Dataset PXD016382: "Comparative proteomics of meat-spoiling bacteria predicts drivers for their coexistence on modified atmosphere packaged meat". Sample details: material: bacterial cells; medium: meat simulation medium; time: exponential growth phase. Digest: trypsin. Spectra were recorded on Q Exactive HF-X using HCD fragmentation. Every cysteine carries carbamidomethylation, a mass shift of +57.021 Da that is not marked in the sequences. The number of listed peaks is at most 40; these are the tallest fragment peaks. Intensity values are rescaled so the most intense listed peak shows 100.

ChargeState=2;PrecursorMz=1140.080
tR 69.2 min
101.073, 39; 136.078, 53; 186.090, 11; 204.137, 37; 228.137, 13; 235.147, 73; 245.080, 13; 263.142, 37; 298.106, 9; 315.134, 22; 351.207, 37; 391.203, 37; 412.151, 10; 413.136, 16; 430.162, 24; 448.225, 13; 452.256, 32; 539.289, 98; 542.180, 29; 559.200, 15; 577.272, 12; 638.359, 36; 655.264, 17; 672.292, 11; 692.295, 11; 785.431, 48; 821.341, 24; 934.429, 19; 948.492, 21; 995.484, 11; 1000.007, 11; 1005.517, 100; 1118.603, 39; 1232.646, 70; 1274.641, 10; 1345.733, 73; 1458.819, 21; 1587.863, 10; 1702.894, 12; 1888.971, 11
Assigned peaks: 1005.517 = y9, 539.289 = y5, 1345.733 = y12, 235.147 = a2, 1232.646 = y11, 136.078 = imm(Y), 785.431 = y7, 101.073 = imm(Q), 1118.603 = y10, 391.203 = b3, 351.207 = y3, 263.142 = b2, 204.137 = y2, 638.359 = y6, 452.256 = y4, 430.162 = internal QGED, 821.341 = b7, 315.134 = internal QGE, 948.492 = y8, 1458.819 = y13, 934.429 = b8, 245.080 = internal ED, 228.137 = internal VQ, 448.225 = b4, 1702.894 = y15, 577.272 = b5, 186.090 = internal QG, 1888.971 = y17, 692.295 = b6, 1000.007 = y18-H2O++, 1587.863 = y14, 1274.641 = b11
Proposed peptide: YVQGEDEILNLGYFVSTFGK
How sure: 0.99
Mods: none
Elemental formula: C106H155N23O33
Calculated mass: 2278.1158 Da
Bond coverage: 17 of 19
Order not fixed by the main ion series: Y1-V2, G19-K20